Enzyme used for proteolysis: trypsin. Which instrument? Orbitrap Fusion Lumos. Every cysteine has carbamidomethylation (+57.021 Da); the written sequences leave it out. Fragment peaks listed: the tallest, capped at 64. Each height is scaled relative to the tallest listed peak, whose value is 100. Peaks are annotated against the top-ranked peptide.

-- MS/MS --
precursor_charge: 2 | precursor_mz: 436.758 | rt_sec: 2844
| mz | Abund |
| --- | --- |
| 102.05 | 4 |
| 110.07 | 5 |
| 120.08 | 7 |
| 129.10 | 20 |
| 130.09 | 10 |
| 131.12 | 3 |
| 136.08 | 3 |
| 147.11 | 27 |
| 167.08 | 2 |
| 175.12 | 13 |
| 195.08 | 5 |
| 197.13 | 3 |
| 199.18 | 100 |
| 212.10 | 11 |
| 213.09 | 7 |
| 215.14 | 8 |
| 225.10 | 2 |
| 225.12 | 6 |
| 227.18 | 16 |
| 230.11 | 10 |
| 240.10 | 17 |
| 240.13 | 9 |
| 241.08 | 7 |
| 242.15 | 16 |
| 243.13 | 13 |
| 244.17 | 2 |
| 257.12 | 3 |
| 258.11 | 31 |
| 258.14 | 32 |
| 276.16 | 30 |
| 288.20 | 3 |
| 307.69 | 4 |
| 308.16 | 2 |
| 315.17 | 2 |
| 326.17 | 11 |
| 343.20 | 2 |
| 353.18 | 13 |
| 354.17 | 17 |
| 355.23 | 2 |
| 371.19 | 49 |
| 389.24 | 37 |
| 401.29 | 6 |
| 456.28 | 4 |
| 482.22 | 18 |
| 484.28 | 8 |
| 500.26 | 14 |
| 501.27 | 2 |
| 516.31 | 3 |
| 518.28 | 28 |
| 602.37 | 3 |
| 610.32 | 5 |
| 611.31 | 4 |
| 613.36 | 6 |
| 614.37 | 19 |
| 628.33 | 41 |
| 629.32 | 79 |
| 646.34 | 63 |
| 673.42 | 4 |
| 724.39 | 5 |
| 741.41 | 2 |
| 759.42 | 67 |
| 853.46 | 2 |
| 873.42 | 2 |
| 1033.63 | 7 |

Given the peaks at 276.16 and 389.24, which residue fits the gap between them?
A residue mass of 113.08, that of leucine or isoleucine (L/I), matches the observed gap of 113.08.

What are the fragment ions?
[(147.11, "y1 +K"), (276.16, "y2 +E"), (389.24, "y3 +I"), (518.28, "y4 +E"), (646.34, "y5 +Q"), (759.42, "y6 +L"), (227.18, "b2 +LL"), (355.23, "b3 +Q"), (484.28, "b4 +E"), (129.10, "y1-18"), (130.09, "y1-17"), (258.14, "y2-18"), (628.33, "y5-18"), (629.32, "y5-17"), (741.41, "y6-18"), (199.18, "a2"), (456.28, "a4"), (215.14, "int EI-28"), (225.12, "int EI-18"), (230.11, "int QE-28"), (240.10, "int QE-18"), (242.15, "int LQ"), (243.13, "int EI"), (258.11, "int QE"), (353.18, "int LQE-18"), (371.19, "int LQE"), (102.05, "immonium E")]

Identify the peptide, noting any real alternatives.
LLQEIEK
Match confidence: very high

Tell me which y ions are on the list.
y1, y2, y3, y4, y5 and y6.

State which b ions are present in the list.
b2, b3 and b4.

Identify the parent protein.
Uncharacterized protein (g.21069, A0A1B6ENF8, Cuerna arida), residues 379 to 385; number of other genes with the same peptide: 5.

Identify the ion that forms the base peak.
The peak at m/z 199.18 is a2: the first 2 residues (LL), charge 1+, minus CO.